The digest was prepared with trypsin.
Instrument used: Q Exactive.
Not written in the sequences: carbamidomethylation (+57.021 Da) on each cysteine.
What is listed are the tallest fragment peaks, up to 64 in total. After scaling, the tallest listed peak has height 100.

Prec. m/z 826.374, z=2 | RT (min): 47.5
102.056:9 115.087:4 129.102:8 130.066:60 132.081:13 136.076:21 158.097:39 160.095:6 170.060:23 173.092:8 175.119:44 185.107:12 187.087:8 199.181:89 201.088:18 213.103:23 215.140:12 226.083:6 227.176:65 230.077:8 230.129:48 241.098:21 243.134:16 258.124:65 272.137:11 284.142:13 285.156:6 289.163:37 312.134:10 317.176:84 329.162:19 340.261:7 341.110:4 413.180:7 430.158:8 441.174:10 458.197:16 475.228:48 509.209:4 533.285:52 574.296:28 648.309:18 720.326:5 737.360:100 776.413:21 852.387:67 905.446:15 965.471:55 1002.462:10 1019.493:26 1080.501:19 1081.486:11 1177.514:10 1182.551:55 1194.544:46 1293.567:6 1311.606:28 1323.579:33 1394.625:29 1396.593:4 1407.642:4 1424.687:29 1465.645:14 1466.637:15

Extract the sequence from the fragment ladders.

With a charge of 2+, the precursor at m/z 826.374 amounts to 1650.733 Da as a neutral molecule.

y series read C-terminus first; origin at water plus a proton (19.018):
y1 175.119: +156.101 = R
y2 289.163: +114.044 = N
y ion 475.228: +186.065 = a gap that may be W, or A + D, or E + G (this step gives no order)
y ion 574.296: +99.068 = V
y ion 737.360: +163.064 = Y
y ion 852.387: +115.027 = D
y ion 965.471: +113.084 = L/I
y ion 1080.501: +115.030 = D
y ion 1194.544: +114.043 = N
y ion 1323.579: +129.035 = E
y ion 1394.625: +71.046 = A
y ion 1465.645: +71.020 = A
The whole peptide (MH+) lies 186.10 above the last y ion, matching W

Beginning at a proton (1.007), read the b ions from the N-terminus:
b2 258.124: +257.117 = a gap that may be A + W, or E + Q (this step gives no order)
b3 329.162: +71.038 = A
b ion 1177.514: +848.352 = a gap, left open

These singly charged ions give only part of the sequence: WAAENDLDYV[186.065 Da]NR. Mass does not tell L from I, so L stands for either.

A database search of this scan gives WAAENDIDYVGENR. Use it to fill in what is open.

- GE: calculated 186.064, observed 186.065
The peptide's calculated mass is 1650.727 Da.

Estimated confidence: 99%
Peak identities: 175.119 -> y1, 289.163 -> y2, 475.228 -> y4, 574.296 -> y5, 737.360 -> y6, 852.387 -> y7, 965.471 -> y8, 1080.501 -> y9, 1194.544 -> y10, 1323.579 -> y11, 1394.625 -> y12, 1465.645 -> y13, 258.124 -> b2, 329.162 -> b3, 1177.514 -> b10, 272.137 -> y2-NH3, 720.326 -> y6-NH3, 230.129 -> a2, 173.092 -> internal AE-CO, 201.088 -> internal AE, 230.077 -> internal ND, 430.158 -> internal AEND, 102.056 -> E immonium, 136.076 -> Y immonium, 1466.637 -> y13 isotope
Probably co-isolated: LILEYNEKDTWAR/2 at m/z 825.93, with 227.176 -> b2, 340.261 -> b3, 533.285 -> y4, 648.309 -> y5, 905.446 -> y7, 1019.493 -> y8, 1182.551 -> y9, 1311.606 -> y10, 1424.687 -> y11